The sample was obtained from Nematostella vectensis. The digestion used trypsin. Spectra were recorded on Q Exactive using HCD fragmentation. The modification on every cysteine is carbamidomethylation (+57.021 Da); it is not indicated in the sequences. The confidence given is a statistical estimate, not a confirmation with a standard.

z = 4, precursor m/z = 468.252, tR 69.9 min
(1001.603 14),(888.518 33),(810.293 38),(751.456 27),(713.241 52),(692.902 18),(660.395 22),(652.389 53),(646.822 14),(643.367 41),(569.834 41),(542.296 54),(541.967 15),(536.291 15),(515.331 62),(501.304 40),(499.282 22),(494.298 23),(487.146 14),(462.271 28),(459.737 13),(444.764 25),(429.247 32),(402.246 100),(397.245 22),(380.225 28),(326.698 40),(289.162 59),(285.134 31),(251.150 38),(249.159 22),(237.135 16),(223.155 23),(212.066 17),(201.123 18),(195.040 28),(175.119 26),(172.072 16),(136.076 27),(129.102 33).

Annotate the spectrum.
y1: 175.119
y3: 289.162
y4: 402.246
y5: 515.331
y6: 652.389
y6++: 326.698
y7: 751.456
y8: 888.518
y8++: 444.764
y9: 1001.603
y9++: 501.304
y10++: 569.834
y10+++: 380.225
y11++: 643.367
y11+++: 429.247
y12++: 692.902
y12+++: 462.271
b2: 172.072
b3-NH3: 212.066
int HL-CO: 223.155
int HV: 237.135
int HL: 251.150
int FH: 285.134

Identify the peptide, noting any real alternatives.
NGGQEVFHLHVHILGGR 0.99

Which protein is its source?
HIT domain-containing protein (NEMVEDRAFT_v1g231092, A7SX81), residues 93 to 109.